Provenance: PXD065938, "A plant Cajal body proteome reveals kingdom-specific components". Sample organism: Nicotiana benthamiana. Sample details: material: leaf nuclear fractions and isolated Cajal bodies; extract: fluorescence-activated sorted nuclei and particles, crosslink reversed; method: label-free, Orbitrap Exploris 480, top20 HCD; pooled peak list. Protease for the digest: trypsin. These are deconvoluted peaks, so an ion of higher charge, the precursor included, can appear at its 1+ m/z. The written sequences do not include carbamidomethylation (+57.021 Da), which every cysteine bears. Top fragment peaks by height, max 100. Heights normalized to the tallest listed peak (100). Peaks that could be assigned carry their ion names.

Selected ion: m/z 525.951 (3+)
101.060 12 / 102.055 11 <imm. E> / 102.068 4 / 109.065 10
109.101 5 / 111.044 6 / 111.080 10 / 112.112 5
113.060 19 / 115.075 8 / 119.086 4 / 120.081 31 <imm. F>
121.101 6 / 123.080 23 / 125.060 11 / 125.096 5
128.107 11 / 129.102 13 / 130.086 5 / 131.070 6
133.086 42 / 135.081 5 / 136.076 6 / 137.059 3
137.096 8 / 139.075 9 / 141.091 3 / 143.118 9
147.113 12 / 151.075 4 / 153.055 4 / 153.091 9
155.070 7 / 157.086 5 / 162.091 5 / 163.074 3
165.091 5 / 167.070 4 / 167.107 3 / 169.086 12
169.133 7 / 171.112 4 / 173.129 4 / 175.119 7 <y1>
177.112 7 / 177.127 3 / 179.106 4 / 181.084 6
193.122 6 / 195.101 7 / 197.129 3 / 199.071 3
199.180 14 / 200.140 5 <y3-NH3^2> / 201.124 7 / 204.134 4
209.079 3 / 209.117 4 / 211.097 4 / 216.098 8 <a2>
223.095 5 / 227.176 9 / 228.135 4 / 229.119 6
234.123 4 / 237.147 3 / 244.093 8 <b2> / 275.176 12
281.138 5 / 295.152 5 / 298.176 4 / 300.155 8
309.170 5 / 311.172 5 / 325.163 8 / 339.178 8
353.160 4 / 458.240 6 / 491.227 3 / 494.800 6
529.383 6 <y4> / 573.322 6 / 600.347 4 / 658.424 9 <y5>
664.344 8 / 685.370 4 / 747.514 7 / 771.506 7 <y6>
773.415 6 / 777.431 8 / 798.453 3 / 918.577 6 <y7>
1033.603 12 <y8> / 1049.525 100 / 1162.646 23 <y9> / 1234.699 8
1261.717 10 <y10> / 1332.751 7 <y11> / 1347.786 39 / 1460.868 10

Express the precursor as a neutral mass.
In daltons, 1574.831, from (m/z − 1.00728) × 3.

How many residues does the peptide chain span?
Residue count: 13.

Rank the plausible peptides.
NEAVEDFLELLKR (99%)

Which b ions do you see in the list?
b2.

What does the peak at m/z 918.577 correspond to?
The peak at m/z 918.577 is y7: the last 7 residues (FLELLKR), charge 1+.

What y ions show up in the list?
y1, y4, y5, y6, y7, y8, y9, y10 and y11.